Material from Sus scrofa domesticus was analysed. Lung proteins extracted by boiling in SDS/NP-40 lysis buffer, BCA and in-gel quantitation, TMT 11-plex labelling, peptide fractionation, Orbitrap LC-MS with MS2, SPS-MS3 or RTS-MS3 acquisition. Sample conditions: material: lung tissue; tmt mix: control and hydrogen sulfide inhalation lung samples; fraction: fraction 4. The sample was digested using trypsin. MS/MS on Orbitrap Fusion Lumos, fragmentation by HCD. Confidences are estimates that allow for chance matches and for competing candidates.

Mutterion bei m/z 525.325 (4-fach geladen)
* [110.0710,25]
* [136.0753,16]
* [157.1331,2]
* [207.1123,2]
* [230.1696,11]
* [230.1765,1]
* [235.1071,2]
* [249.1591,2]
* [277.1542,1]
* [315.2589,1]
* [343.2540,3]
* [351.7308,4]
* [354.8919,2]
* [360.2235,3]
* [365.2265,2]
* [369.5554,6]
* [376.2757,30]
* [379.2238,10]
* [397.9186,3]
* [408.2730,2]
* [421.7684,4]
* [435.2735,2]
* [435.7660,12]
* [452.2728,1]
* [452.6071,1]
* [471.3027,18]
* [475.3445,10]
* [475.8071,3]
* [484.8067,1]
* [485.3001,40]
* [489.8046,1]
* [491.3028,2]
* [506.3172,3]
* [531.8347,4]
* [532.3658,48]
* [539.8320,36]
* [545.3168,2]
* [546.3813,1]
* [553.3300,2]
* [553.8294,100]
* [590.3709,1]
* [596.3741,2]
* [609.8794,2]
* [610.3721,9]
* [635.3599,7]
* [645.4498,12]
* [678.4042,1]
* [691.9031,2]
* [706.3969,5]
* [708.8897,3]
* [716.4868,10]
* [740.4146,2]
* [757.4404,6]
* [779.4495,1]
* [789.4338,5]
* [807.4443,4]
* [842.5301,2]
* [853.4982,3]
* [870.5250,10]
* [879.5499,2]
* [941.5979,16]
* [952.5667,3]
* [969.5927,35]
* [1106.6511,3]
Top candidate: (+229.16)-LREELVHIYAIGVK(+229.16) (almost certain)
PTMs: a TMT 6/10/11-plex tag on the N-terminus and a TMT 6/10/11-plex tag on K14 | Formula: C92[13C]8H166N22[15N]2O24 | Theoretical neutral mass: 2097.2716 Da | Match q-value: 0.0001 | Precursor neutral mass: 2097.271 Da
Ion assignments: 110.0710 (Imm-H) | 136.0753 (Imm-Y) | 207.1123 (internal YA-CO) | 230.1696 (whole tag) | 235.1071 (internal YA) | 249.1591 (internal IY-CO) | 277.1542 (internal IY) | 315.2589 (a1) | 343.2540 (b1) | 369.5554 (b7 3+) | 376.2757 (y1) | 379.2238 (b4 2+) | 435.7660 (b5 2+) | 475.3445 (y2) | 485.3001 (b6 2+) | 532.3658 (y3) | 545.3168 (b7-NH3 2+) | 553.8294 (b7 2+) | 610.3721 (b8 2+) | 645.4498 (y4) | 691.9031 (b9 2+) | 716.4868 (y5) | 740.4146 (b4-NH3) | 757.4404 (b4) | 842.5301 (a5) | 853.4982 (b5-NH3) | 870.5250 (b5) | 879.5499 (y6) | 941.5979 (a6) | 952.5667 (b6-NH3) | 969.5927 (b6) | 1106.6511 (b7)